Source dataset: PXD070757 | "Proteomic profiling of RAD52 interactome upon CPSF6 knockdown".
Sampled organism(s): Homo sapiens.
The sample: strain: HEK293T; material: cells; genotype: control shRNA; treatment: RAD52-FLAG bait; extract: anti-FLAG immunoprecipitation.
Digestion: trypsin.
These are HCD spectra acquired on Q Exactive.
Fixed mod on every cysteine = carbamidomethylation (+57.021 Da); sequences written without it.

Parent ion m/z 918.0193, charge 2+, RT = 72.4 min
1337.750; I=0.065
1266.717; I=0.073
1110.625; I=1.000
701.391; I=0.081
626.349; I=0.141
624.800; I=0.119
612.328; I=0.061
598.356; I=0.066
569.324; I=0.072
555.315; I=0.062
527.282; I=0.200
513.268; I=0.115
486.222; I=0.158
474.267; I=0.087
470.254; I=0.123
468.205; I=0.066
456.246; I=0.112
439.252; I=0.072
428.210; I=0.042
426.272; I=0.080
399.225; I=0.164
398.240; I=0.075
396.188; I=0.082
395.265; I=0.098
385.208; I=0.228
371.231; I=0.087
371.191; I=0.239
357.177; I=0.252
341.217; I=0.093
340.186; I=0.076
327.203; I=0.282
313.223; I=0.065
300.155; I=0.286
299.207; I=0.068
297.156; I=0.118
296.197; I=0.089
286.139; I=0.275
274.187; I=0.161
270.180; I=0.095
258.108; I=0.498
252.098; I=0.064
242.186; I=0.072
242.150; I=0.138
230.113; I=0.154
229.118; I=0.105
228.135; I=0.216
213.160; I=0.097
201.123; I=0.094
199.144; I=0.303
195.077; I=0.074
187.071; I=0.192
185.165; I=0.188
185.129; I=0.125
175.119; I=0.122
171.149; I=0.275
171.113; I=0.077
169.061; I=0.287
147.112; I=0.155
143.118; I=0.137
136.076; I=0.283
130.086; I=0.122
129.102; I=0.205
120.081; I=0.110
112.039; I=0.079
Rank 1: unknown
Neutral mass: 1834.024 Da